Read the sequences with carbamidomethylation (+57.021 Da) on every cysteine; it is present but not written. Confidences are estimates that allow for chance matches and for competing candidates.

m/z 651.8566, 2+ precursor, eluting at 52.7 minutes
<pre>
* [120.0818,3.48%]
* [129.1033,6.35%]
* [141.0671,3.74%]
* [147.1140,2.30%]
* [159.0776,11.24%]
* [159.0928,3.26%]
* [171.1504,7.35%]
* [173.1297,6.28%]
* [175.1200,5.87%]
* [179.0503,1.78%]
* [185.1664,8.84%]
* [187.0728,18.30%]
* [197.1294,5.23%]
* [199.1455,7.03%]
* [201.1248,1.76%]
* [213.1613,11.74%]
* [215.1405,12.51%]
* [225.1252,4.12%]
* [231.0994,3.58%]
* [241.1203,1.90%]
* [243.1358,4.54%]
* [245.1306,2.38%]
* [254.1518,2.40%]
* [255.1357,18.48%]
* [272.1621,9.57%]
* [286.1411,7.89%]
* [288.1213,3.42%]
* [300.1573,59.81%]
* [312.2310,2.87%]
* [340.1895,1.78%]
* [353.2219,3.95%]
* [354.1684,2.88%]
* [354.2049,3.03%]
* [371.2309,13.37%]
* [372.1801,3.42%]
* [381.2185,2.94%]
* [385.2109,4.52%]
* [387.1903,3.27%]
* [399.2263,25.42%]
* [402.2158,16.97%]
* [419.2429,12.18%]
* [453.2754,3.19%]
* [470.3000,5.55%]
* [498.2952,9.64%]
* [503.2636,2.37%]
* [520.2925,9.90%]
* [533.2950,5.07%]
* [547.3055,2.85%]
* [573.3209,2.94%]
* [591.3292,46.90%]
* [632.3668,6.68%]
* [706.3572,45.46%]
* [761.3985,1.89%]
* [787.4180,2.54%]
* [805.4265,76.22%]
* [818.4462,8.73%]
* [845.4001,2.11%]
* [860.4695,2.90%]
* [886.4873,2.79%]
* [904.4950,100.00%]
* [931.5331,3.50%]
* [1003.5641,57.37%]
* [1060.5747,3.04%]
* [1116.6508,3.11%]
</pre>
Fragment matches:
m/z 120.0818: imm(F)
m/z 159.0776: a2
m/z 171.1504: internal VV-28
m/z 175.1200: y1
m/z 185.1664: internal IV-28
m/z 187.0728: b2
m/z 199.1455: internal VV
m/z 213.1613: internal IV
m/z 245.1306: internal PF
m/z 272.1621: a3
m/z 286.1411: internal VDA
m/z 288.1213: internal DAT
m/z 300.1573: b3
m/z 312.2310: internal IVV
m/z 371.2309: a4
m/z 381.2185: b4-18
m/z 385.2109: internal VVDA
m/z 387.1903: internal VDAT
m/z 399.2263: b4
m/z 402.2158: y3-17
m/z 419.2429: y3
m/z 470.3000: a5
m/z 498.2952: b5
m/z 503.2636: y4-17
m/z 520.2925: y4
m/z 573.3209: y5-18
m/z 591.3292: y5
m/z 706.3572: y6
m/z 787.4180: y7-18
m/z 805.4265: y7
m/z 886.4873: y8-18
m/z 904.4950: y8
m/z 1003.5641: y9
m/z 1116.6508: y10
Proposed sequence: N[Deamidated]AIVVVDATPFR
ID confidence: 99%
Formula: C59H95N15O18; Intensity explained: 82%; Backbone bonds with an ion: 9 of 11; Observed mass: 1301.699 Da; Order not fixed by the main ion series: N1-A2, P10-F11

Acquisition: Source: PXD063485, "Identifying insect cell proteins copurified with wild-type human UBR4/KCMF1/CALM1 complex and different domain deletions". Source species: Trichoplusia ni. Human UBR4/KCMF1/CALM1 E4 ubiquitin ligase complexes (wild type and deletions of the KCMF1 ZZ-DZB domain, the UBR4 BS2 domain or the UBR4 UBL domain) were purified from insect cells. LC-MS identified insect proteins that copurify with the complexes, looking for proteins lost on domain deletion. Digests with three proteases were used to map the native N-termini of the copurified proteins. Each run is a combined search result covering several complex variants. Sample details: strain: High Five cells; material: purified recombinant human UBR4/KCMF1/CALM1 complex with copurified insect proteins; extract: HisTrap affinity and size-exclusion purification. Cleavage enzyme: trypsin. Fragment spectra were generated by HCD and measured on Orbitrap Exploris 480.